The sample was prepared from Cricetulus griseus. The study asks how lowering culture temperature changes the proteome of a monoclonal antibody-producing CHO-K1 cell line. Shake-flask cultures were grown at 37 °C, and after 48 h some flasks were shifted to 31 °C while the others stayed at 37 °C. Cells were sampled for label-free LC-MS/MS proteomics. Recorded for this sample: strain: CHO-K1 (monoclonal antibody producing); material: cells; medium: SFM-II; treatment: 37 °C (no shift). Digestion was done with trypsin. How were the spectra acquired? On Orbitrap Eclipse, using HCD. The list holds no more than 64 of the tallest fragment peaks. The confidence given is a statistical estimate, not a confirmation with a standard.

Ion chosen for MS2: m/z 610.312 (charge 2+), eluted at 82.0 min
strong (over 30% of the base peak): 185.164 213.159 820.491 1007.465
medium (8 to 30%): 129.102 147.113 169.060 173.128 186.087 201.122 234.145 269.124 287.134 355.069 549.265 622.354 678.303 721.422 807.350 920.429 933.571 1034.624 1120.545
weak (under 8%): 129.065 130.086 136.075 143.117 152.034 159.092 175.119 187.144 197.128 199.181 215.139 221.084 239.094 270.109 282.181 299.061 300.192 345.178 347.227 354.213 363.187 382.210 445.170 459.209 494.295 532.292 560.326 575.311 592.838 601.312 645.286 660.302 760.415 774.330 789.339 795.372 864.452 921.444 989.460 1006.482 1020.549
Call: VLSLEEWESK
Confidence: secure, 99%
Competing matches: -
PTMs: none | Share of listed intensity explained: 56% | Backbone bonds with an ion: 9 of 9 | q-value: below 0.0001 | Precursor neutral mass: 1218.609 Da | Order taken from the database: none
What each peak is: y1-H2O = 129.102, y1-NH3 = 130.086, y1 = 147.113, imm. W = 159.092, internal LS-CO = 173.128, a2 = 185.164, internal LS = 201.122, b2 = 213.159, y2 = 234.145, b3-H2O = 282.181, b3 = 300.192, y3-H2O = 345.178, y3 = 363.187, internal EEW = 445.170, internal SLEE = 459.209, y4 = 549.265, precursor-H2O^2 = 601.312, y5-H2O = 660.302, y5 = 678.303, y6-H2O = 789.339, y6 = 807.350, y7 = 920.429, y8-H2O = 989.460, y8 = 1007.465, y9 = 1120.545
Apparently also in the isolation window: GQTLVVQFTVK [z=2] - b2 = 186.087, b3 = 287.134, y3 = 347.227, y4 = 494.295, y5 = 622.354, y6 = 721.422, y7 = 820.491, y8 = 933.571, y9 = 1034.624